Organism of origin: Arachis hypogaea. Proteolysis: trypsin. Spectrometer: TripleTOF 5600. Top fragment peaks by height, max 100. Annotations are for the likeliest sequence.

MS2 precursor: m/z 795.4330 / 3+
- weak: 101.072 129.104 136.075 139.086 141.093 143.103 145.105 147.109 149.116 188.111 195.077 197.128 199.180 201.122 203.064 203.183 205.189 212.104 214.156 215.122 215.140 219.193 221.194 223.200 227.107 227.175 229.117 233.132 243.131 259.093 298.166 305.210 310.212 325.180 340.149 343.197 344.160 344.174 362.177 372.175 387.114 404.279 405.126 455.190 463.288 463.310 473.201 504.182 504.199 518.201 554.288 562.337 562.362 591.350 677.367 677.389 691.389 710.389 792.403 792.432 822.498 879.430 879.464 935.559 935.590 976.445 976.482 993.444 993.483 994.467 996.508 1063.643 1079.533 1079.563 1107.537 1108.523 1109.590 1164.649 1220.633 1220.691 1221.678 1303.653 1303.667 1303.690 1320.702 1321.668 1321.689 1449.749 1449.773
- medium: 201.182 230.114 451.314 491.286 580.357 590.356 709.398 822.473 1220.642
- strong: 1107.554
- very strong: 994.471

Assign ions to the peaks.
451.314 → y1 +K(+304.21)
580.357 → y2 +E
709.398 → y3 +E
822.473 → y4 +L
935.559 → y5 +I
491.286 → b1 +(+304.21)-W
590.356 → b2 +V
677.389 → b3 +S
792.403 → b4 +D
994.471 → b6 +SD
1107.554 → b7 +I
1220.642 → b8 +I
1321.689 → b9 +T
1449.749 → b10 +Q
562.337 → y2-H2O
691.389 → y3-H2O
976.445 → b6-H2O
1303.690 → b9-H2O
463.288 → a1
562.362 → a2
1079.563 → a7
197.128 → internal IT-H2O
199.180 → internal II-CO
201.122 → internal DI-CO
203.064 → internal SD
215.140 → internal IT
227.175 → internal II
229.117 → internal DI
230.114 → internal TQ
243.131 → internal LE
259.093 → internal EE
343.197 → internal ITQ
372.175 → internal LEE
101.072 → Imm-Q
305.210 → whole tag

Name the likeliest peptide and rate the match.
(+304.21)-WVSDSDIITQILEEK(+304.21) [99%]

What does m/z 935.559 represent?
What appears at m/z 935.559 is y5, namely the last 5 residues (ILEEK), charge 1+.

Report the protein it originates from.
GST N-terminal domain-containing protein (Ahy_A03g011327, A0A445DQE6), residues 120 to 134 (other genes whose proteins hold it: 2).

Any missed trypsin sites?
None present.